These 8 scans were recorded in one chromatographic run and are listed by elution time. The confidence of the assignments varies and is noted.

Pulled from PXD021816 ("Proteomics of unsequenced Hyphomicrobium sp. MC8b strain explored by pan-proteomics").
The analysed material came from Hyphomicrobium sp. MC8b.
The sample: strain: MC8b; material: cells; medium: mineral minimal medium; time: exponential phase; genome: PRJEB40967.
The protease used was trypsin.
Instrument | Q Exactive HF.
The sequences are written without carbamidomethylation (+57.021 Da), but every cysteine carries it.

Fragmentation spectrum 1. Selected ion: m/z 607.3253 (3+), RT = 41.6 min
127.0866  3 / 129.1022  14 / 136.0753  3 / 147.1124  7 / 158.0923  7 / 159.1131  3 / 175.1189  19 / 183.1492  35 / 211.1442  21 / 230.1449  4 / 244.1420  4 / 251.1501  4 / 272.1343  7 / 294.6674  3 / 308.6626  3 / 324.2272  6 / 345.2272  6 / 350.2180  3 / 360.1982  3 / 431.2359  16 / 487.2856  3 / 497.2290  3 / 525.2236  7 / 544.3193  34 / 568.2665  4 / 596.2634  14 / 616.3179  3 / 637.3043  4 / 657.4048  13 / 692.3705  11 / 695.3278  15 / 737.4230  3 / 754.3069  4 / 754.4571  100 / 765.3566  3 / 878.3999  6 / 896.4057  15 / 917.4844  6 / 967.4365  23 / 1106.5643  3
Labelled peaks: none made
Putative peptide: not identified
Precursor neutral mass: 1818.954 Da

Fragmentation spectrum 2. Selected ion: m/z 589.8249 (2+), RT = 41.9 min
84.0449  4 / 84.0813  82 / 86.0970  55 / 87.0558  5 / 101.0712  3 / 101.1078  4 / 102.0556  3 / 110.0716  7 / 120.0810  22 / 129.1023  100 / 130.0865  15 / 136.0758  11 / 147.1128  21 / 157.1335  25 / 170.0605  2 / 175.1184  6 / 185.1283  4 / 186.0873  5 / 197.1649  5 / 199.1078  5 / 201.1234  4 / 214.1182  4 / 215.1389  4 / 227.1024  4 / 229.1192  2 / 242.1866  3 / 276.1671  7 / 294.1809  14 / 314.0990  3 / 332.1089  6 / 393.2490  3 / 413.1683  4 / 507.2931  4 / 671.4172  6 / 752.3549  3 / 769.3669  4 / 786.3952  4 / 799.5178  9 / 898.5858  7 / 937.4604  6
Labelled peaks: {"y1": 147.11, "y2": 294.18, "y3": 393.25, "y4": 507.29, "y8": 937.46, "b2": 242.19, "b7": 786.40, "y1-H2O": 129.10, "y1-NH3": 130.09, "b7-NH3": 769.37, "a1": 101.11, "internal DDT-H2O": 314.10, "internal DDT": 332.11, "immonium K-NH3": 84.08, "immonium L/I": 86.10, "immonium N": 87.06, "immonium F": 120.08}
Putative peptide: KLDDTVNVFK
Confidence: very high
Intensity explained: 72% | Bond coverage: 5 of 9 | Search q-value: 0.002 | Precursor neutral mass: 1177.635 Da | Peptide ends: one end was not made by the enzyme

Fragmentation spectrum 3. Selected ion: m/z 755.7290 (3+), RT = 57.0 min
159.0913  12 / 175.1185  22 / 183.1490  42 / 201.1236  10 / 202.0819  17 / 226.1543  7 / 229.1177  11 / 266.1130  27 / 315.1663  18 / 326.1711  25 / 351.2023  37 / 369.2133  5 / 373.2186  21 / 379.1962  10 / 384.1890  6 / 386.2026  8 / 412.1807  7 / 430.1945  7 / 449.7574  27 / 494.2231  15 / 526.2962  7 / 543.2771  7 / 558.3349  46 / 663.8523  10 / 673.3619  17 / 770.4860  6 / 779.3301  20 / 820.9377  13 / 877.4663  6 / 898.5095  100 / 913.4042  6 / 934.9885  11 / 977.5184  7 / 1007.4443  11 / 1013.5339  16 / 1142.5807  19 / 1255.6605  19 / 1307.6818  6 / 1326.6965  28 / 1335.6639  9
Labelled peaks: {"y1": 175.12, "y3": 373.22, "y5": 558.33, "y6": 673.36, "y8": 898.51, "y8++": 449.76, "y9": 1013.53, "y11": 1255.66, "y12": 1326.70, "y12++": 663.85, "y15++": 820.94, "y16++": 877.47, "y17++": 934.99, "b3-H2O": 266.11, "b4-H2O": 379.20, "b5-H2O": 494.22, "internal LS": 201.12, "internal SN": 202.08, "internal PK": 226.15, "internal ID": 229.12, "internal LSN": 315.17, "internal PID": 326.17, "internal SNIA": 386.20, "internal DLSN": 430.19, "internal PKDGK": 526.30}
Putative peptide: EGPIDLSNIAVE[Methyl]DPKDGKPTR
Confidence: low
Precursor neutral mass: 2264.165 Da

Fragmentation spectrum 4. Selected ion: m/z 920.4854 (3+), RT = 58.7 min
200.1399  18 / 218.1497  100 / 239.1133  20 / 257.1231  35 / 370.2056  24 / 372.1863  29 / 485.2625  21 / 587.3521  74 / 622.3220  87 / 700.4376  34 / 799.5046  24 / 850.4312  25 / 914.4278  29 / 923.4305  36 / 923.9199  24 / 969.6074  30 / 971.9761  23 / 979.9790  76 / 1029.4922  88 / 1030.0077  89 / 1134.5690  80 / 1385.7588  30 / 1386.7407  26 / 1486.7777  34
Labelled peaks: {"y2": 218.15, "y6": 587.35, "y7": 700.44, "y8": 799.50, "y10": 969.61, "y14": 1385.76, "b2": 200.14, "b4": 372.19, "b5": 485.26, "b6": 622.32, "b8": 850.43, "b10": 1134.57, "b17++": 923.43, "b18++": 979.98, "b19++": 1029.49, "b17-H2O++": 914.43, "internal HT": 239.11, "internal GQA": 257.12, "internal IGQA": 370.21}
Putative peptide: AKGDLHIDFHHTAEDTGIVIGQAIAK isolated at M+2
Confidence: very high
Intensity explained: 81% | Bond coverage: 13 of 25 | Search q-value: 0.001 | Protein: Imidazoleglycerol-phosphate dehydratase (hisB, A0A1I7NT62) | Location: 65-90 | Precursor neutral mass: 2758.434 Da (M+2 peak)

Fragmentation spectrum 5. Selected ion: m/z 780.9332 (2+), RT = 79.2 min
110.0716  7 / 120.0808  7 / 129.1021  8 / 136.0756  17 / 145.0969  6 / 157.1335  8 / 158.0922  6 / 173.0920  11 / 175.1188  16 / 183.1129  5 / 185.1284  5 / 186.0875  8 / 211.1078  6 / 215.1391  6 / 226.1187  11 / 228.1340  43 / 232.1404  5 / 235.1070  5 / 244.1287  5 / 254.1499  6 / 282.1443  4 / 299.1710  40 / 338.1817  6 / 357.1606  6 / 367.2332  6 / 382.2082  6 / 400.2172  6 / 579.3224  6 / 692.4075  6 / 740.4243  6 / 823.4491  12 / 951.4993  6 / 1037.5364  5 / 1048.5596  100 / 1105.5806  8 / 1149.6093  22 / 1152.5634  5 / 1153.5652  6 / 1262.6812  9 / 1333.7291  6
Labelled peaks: {"y1": 175.12, "y2": 338.18, "y5": 579.32, "y6": 692.41, "b2": 228.13, "b3": 299.17, "y1-NH3": 158.09, "b2-NH3": 211.11, "b3-NH3": 282.14, "internal NALT": 400.22, "immonium Y": 136.08}
Putative peptide: LNALTPEQLAGIYR isolated at M+2
Confidence: moderate
Precursor neutral mass: 1559.852 Da (M+2 peak)

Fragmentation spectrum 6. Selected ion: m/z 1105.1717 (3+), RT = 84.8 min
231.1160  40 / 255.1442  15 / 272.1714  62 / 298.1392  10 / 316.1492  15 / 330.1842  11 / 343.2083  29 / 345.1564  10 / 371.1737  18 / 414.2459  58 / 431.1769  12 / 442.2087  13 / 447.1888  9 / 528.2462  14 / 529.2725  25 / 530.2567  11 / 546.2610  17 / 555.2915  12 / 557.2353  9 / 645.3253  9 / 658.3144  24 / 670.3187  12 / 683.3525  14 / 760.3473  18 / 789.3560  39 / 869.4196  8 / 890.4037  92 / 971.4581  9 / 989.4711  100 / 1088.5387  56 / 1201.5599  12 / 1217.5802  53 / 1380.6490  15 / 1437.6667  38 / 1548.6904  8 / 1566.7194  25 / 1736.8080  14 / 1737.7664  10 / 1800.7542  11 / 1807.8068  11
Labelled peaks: {"y2": 272.17, "y3": 343.21, "y4": 414.25, "y5": 529.27, "y6": 658.31, "y7": 789.36, "y8": 890.40, "y9": 989.47, "y10": 1088.54, "y11": 1217.58, "y12": 1380.65, "y13": 1437.67, "y14": 1566.72, "b2": 231.12, "b3": 330.18, "b5": 546.26, "y2-NH3": 255.14, "y9-H2O": 971.46, "y14-H2O": 1548.69, "b5-H2O": 528.25, "internal VSE-H2O": 298.14, "internal VSE": 316.15, "internal ICA": 345.16, "internal PIC": 371.17, "internal PICA": 442.21, "internal MVSE": 447.19, "internal PICAL": 555.29}
Putative peptide: VMVSEIDPICALQ[Deamidated]AAM[Oxidation]EGYEVVTMEDAAPR isolated at M+1
Confidence: low
Alternative assignments: VMVSEIDPICALQAAM[Oxidation]EGYEVVTMEDAAPR isolated at M+2, very low; VMVSEIDP[Oxidation]ICALQAAMEGYEVVTMEDAAPR isolated at M+2, very low
Precursor neutral mass: 3312.493 Da (M+1 peak)

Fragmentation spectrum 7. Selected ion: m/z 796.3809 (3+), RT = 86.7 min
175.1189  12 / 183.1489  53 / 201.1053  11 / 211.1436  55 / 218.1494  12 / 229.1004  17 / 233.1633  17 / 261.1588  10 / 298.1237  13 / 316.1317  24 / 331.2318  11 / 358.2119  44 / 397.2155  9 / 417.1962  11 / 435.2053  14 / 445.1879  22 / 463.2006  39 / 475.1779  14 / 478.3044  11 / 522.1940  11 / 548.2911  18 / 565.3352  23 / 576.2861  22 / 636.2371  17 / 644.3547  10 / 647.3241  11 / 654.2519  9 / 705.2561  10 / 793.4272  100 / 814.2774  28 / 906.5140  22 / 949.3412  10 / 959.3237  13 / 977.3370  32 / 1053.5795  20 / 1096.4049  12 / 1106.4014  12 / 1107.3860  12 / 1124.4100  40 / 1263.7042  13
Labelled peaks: none made
Putative peptide: not identified
Precursor neutral mass: 2386.121 Da

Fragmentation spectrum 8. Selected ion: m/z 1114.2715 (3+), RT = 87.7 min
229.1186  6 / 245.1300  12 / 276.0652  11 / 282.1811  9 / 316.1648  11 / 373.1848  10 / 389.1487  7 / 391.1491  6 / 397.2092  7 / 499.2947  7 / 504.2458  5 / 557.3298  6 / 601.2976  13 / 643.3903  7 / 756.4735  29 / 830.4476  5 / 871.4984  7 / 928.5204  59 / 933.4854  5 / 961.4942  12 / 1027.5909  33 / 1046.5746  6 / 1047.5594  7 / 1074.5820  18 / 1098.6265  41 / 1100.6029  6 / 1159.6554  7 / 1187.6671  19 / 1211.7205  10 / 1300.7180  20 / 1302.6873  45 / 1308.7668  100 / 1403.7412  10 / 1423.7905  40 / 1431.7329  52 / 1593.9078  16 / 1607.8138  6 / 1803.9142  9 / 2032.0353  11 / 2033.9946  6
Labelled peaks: {"y5": 643.39, "y6": 756.47, "y7": 871.50, "y8": 928.52, "y9": 1027.59, "y10": 1098.63, "y11": 1211.72, "y12": 1308.77, "y13": 1423.79, "y15": 1593.91, "b5": 499.29, "b8": 830.45, "b9": 961.49, "b10": 1074.58, "b11": 1187.67, "b12": 1302.69, "b13": 1431.73, "b17": 1803.91, "b19": 2032.04, "a13": 1403.74, "internal LD": 229.12, "internal ML": 245.13, "internal PIA": 282.18, "internal PFA": 316.16, "internal PFAG": 373.18, "internal DPIA": 397.21, "internal PFAGID": 601.30}
Putative peptide: ALASRPSFMLLDEPFAGIDPIAVGDIQQLVR isolated at M+1
Confidence: very high
Intensity explained: 86% | Bond coverage: 18 of 30 | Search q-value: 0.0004 | Precursor neutral mass: 3339.793 Da (M+1 peak)